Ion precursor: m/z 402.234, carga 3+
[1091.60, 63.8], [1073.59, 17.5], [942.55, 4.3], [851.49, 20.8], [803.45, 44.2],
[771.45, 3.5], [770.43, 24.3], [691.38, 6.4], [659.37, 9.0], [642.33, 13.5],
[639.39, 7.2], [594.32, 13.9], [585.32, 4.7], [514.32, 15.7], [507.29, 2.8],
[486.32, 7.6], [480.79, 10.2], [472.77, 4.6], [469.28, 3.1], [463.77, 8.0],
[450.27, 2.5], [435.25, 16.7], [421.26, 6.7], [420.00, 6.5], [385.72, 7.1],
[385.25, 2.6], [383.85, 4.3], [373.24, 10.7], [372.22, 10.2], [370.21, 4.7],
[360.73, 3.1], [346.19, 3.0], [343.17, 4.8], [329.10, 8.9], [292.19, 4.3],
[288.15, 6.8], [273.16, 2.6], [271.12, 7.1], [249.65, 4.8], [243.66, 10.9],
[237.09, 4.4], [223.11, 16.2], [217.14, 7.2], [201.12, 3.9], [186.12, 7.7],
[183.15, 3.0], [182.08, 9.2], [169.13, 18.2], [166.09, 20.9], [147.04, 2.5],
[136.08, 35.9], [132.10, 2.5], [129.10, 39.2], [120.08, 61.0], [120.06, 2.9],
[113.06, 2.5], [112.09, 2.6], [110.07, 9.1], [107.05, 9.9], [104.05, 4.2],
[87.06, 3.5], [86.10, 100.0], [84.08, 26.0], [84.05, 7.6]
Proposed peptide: LMRLPSGKVGF (secure)
Modified residues: none; Chemical formula: C55H93N15O13S; Protein's organism: Homo sapiens; Measured neutral mass: 1203.680 Da
What each peak is: 84.08 (Imm-K-NH3), 86.10 (Imm-L/I), 104.05 (Imm-M), 112.09 (Imm-R-NH3), 120.08 (Imm-F), 166.09 (y1), 186.12 (internal-GK), 201.12 (b3^2), 217.14 (a2), 223.11 (y2), 273.16 (internal-SGK), 288.15 (internal-MR), 346.19 (y7^2), 370.21 (internal-PSGK), 372.22 (internal-SGKV), 373.24 (a3), 450.27 (y4), 469.28 (internal-PSGKV), 480.79 (y9^2), 486.32 (a4), 507.29 (y5), 514.32 (b4), 594.32 (y6), 691.38 (y7), 942.55 (y9-H2O), 1073.59 (y10-H2O), 1091.60 (y10)

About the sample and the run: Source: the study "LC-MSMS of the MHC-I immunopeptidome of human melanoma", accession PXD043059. Source organism: Homo sapiens. The sample: extract: MHC class I immunoprecipitated peptides. Data were acquired on peptides that had not been treated with a protease. These spectra were measured on orbitrap.